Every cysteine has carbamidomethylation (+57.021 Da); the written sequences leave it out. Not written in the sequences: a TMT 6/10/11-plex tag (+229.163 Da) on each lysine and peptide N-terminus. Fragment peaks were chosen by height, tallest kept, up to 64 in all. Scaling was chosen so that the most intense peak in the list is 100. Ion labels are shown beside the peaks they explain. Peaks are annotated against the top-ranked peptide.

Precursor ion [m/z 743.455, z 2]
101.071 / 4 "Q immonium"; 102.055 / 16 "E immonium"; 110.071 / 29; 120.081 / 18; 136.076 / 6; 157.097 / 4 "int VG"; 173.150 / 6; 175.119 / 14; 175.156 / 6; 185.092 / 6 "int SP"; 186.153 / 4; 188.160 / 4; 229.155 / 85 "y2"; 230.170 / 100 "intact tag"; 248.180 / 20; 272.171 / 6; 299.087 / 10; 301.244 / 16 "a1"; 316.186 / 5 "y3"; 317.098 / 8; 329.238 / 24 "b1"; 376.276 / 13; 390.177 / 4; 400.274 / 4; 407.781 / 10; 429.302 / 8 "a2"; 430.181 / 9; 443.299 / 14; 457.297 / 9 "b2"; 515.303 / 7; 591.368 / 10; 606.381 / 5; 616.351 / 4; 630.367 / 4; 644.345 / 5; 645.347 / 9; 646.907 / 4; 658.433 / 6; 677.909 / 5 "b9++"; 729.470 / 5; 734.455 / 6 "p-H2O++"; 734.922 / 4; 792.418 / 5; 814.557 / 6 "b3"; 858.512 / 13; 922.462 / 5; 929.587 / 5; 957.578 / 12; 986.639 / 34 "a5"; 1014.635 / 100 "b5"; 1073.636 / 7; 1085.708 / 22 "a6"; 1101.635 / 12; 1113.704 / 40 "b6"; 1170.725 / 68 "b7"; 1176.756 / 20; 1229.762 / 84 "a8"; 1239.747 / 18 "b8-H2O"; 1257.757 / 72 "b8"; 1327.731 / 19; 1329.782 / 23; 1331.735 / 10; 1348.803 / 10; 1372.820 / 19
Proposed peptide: VQKAEVGSPL, very high, 99%
Chemical formula: C61[13C]8H118N14[15N]2O19; Monoisotopic mass: 1484.8968 Da; Share of listed intensity explained: 64%; Bond coverage: 8 of 9; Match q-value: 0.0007; Source protein: CDGSH iron-sulfur domain-containing protein 3, mitochondrial (CISD3, P0C7P0); Organism: Homo sapiens; Observed mass: 1484.895 Da

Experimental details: Sample source (organism): Homo sapiens. The sample: material: esophageal biopsy; multiplexed: Barrett's esophagus, paired adjacent normal and non-Barrett's control biopsies. Enzyme: trypsin. Acquisition instrument: Q Exactive HF-X. Peaks come from MaxQuant's processed lists, in which most multiply charged fragments are given as 1+.